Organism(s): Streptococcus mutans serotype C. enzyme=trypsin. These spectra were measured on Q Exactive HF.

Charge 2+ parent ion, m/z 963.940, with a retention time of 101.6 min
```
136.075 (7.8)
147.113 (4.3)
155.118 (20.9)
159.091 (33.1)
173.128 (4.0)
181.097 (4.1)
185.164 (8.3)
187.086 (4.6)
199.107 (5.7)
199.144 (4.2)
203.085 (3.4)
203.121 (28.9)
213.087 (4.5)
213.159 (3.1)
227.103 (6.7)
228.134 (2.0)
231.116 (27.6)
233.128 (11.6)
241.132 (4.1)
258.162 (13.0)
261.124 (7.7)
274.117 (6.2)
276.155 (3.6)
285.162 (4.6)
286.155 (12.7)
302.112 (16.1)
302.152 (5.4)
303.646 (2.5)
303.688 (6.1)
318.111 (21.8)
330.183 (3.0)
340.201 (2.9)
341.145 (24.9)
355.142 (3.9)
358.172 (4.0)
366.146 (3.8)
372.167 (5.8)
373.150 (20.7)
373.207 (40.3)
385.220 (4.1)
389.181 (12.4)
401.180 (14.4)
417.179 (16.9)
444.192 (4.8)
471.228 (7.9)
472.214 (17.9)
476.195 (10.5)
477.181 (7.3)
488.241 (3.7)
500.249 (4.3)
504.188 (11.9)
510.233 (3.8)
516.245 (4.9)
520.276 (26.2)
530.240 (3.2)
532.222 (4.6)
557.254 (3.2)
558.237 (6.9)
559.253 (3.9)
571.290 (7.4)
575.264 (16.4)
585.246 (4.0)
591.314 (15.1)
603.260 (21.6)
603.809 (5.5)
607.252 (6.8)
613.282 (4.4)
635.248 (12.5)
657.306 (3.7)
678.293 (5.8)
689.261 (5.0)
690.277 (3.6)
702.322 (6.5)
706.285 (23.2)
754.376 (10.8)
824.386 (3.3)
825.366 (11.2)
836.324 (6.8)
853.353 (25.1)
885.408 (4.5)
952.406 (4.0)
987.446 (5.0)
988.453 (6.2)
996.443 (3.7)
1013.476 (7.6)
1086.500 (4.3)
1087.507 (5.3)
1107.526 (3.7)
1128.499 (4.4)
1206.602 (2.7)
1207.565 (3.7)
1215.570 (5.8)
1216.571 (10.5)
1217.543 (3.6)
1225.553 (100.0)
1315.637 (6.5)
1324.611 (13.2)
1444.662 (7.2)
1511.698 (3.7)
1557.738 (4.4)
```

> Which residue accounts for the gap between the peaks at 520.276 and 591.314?
Peak-to-peak difference 71.038; matches alanine (A), residue mass 71.037.

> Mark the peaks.
136.075 = immonium Y | 147.113 = y1 | 159.091 = immonium W | 199.107 = internal PE-CO | 203.085 = internal MA | 203.121 = a2 | 213.087 = internal PD | 227.103 = internal PE | 231.116 = b2 | 258.162 = internal WV-CO | 274.117 = internal DW-CO | 276.155 = y2 | 286.155 = internal WV | 302.112 = internal DW | 302.152 = b3 | 318.111 = internal MAD | 341.145 = internal PDQ | 366.146 = internal MYA | 373.150 = internal ADW | 373.207 = y3 | 389.181 = a4 | 401.180 = internal DWV | 417.179 = b4 | 504.188 = internal MADW | 520.276 = y4 | 575.264 = a5 | 585.246 = b5-H2O | 591.314 = y5 | 603.260 = b5 | 613.282 = y10^2+ | 635.248 = internal PDQMY | 702.322 = b6 | 706.285 = internal PDQMYA | 754.376 = y6 | 885.408 = y7 | 996.443 = y8-NH3 | 1013.476 = y8 | 1128.499 = y9 | 1225.553 = y10 | 1324.611 = y11

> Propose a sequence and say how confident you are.
1. VMADWVPDQMYAFPEK 99%

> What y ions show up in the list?
y1, y2, y3, y4, y5, y6, y7, y8, y9, y10 and y11.

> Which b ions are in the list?
b2, b3, b4, b5 and b6.

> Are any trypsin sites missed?
Zero missed sites.

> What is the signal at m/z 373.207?
At m/z 373.207 the ion is y3, which denotes the last 3 residues (PEK), charge 1+.